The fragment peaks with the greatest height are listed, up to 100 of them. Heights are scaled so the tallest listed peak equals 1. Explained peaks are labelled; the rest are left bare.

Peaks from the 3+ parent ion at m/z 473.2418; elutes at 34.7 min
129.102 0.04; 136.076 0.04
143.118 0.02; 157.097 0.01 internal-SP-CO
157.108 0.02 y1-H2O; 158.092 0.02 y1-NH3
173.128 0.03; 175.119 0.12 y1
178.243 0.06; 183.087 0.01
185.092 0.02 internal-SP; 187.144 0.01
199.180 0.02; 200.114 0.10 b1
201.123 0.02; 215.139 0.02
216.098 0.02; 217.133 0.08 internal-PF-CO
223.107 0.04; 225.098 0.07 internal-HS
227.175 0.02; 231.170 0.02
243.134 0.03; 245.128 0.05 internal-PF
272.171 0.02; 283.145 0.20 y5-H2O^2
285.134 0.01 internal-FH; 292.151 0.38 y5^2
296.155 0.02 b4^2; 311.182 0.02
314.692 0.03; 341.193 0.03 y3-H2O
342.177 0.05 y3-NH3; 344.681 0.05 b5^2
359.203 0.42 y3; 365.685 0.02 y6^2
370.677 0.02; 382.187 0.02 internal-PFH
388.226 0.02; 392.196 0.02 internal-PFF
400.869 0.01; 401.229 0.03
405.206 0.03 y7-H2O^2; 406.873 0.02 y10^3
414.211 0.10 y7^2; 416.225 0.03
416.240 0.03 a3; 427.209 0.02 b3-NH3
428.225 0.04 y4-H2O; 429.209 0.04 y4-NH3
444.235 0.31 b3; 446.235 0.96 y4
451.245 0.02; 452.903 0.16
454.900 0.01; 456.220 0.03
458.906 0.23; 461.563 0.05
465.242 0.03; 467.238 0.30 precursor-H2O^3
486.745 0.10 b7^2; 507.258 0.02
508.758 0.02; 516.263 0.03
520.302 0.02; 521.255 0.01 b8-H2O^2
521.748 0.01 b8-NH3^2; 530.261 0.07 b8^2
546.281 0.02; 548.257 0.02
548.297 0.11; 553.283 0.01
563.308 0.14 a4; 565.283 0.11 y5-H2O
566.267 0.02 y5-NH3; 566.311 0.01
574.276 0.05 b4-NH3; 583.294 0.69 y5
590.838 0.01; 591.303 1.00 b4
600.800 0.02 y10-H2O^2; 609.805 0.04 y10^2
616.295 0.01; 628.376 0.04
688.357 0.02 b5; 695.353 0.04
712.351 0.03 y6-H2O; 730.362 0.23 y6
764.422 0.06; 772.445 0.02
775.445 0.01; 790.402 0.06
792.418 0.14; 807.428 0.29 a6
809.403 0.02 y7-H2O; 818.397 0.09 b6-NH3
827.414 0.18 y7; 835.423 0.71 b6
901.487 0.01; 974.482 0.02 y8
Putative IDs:
  (carb)-RPFFPFHSPSR: 0.90
Formula: C67H92N20O15
Precursor error: -1.1 ppm
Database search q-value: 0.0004
Protein match: Alpha-crystallin B chain (CRYAB, P02511)
Protein positions: 12-22
Neutral mass: 1416.704 Da
Order taken from the database: P2-F3, P9-S10

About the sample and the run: Species: Homo sapiens. Recorded for this sample: material: post mortem brain cortex. Digestion of the proteins employed trypsin. Fragmentation by HCD; spectra measured on Orbitrap Fusion Lumos.